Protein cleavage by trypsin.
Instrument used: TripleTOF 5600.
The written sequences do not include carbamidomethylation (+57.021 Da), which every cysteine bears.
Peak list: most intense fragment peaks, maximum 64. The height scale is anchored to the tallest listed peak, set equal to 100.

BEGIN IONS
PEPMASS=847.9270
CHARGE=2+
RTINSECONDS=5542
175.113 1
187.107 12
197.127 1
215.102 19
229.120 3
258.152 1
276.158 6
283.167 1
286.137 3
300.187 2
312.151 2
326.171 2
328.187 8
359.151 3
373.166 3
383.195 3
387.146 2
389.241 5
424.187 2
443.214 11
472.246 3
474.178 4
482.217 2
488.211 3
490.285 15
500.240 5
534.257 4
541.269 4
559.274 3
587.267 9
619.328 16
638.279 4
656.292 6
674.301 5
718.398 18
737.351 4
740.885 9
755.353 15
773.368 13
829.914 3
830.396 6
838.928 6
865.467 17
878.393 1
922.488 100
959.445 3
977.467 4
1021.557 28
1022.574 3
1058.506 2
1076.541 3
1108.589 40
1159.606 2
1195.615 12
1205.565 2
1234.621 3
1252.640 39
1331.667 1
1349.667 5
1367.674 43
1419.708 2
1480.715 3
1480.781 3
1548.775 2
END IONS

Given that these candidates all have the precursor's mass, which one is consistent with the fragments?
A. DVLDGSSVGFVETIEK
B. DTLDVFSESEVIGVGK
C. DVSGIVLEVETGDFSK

Pick A, DVLDGSSVGFVETIEK. b and y ions matched in the spectrum: 26 for A, 0 for B and 5 for C.

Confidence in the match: 99%
Peak assignments: y2 = 276.158, y3 = 389.241, y4 = 490.285, y5 = 619.328, y6 = 718.398, y7 = 865.467, y8 = 922.488, y9 = 1021.557, y10 = 1108.589, y11 = 1195.615, y12 = 1252.640, y13 = 1367.674, y14 = 1480.781, y14²⁺ = 740.885, b2 = 215.102, b3 = 328.187, b4 = 443.214, b5 = 500.240, b6 = 587.267, b7 = 674.301, b8 = 773.368, b9 = 830.396, b10 = 977.467, b11 = 1076.541, b12 = 1205.565, b14 = 1419.708, y12-H2O = 1234.621, y13-H2O = 1349.667, b5-H2O = 482.217, b7-H2O = 656.292, b8-H2O = 755.353, b10-H2O = 959.445, b11-H2O = 1058.506, a2 = 187.107, a3 = 300.187, a6 = 559.274, precursor-H2O²⁺ = 838.928, internal LD = 229.120